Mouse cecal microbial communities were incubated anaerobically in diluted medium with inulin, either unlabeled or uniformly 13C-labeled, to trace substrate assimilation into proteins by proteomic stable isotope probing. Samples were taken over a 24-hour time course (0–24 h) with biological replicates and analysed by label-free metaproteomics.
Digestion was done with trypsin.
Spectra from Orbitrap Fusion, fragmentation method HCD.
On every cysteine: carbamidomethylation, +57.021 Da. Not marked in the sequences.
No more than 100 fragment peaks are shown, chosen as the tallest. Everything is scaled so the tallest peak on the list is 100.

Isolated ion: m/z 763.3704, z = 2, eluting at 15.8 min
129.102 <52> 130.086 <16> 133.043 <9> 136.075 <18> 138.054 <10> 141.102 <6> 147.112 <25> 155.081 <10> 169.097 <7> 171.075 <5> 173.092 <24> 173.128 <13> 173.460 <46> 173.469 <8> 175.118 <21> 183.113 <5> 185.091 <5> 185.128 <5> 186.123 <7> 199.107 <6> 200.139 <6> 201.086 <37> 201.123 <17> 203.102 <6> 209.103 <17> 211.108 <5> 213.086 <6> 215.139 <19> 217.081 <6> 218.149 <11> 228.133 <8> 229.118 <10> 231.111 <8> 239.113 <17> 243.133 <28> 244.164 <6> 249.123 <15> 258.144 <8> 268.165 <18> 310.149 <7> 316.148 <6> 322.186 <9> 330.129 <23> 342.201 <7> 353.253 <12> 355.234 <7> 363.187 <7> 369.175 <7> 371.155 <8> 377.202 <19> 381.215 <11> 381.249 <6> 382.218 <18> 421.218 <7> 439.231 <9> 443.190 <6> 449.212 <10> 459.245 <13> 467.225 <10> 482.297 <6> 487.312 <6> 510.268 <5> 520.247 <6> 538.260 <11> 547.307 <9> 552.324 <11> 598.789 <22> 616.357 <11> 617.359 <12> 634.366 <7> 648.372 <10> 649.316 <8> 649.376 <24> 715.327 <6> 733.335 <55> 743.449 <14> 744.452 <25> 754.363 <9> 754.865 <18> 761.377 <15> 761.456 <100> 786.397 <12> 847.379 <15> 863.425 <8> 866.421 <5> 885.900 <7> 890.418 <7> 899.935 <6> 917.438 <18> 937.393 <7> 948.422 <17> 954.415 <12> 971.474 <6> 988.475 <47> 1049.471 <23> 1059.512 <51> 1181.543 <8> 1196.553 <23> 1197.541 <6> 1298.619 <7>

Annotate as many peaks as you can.
175.12 = y1 +R; 322.19 = y2 +F; 459.25 = y3 +H; 786.40 = y6 +NNV; 917.44 = y7 +M; 988.48 = y8 +A; 1059.51 = y9 +A; 598.79 = y10^2 +H; 649.32 = y11^2 +T; 229.12 = b2 +EV; 467.23 = b4 +TH; 538.26 = b5 +A; 211.11 = b2-H2O; 449.21 = b4-H2O; 520.25 = b5-H2O; 1049.47 = b10-H2O; 201.12 = a2; 439.23 = a4; 510.27 = a5; 754.36 = prec-H2O^2; 310.15 = int. THA

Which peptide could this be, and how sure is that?
- EVTHAAMNNVHFR [99%]

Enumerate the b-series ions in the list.
b2, b4 and b5.

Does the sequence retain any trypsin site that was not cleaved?
No, none.